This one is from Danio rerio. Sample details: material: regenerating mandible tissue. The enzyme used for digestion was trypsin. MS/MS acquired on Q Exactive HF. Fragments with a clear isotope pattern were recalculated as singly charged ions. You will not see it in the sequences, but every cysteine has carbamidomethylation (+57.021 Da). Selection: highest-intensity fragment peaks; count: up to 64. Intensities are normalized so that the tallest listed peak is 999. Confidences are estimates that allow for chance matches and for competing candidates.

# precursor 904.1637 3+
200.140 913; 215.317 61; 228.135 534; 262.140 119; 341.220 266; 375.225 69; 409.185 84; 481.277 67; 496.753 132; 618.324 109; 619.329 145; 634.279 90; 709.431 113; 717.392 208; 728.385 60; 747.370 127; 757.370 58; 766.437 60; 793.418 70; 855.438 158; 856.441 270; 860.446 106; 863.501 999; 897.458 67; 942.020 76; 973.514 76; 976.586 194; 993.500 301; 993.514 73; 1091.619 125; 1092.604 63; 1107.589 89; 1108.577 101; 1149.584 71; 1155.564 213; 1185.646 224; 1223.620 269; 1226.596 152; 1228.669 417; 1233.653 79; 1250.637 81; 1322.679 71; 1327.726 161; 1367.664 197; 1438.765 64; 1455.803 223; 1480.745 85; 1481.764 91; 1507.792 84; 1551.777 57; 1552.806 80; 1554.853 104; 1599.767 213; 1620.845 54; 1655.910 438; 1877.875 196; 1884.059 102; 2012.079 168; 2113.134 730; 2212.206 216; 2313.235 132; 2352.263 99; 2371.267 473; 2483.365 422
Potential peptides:
#1 NILGTVTENITVQVHDIPGPPTGPIK (0.99)
Modified residues: none
Precursor error: -0.3 ppm
Share of listed intensity explained: 57%
Protein: Titin isoform X1 (ttn.2, A0AC58GHF7)
Location: 19841-19866
Organism: Danio rerio
Measured neutral mass: 2709.469 Da
Fragment assignments:
  863.50 y9
  200.14 a2
  2113.13 y20
  228.14 b2
  1655.91 y16
  2483.37 y24
  1228.67 y12
  341.22 b3
  1185.65 y23(2+)
  1455.80 y14
  2212.21 y21
  976.59 y10
  2012.08 y19
  1327.73 y13
  2313.24 y22
  1091.62 y11
  709.43 y7
  1554.85 y15
  2352.26 y23-H2O
  1233.65 y24-NH3(2+)
  942.02 y18(2+)
  481.28 b5-H2O
  1438.77 y14-NH3
  766.44 y8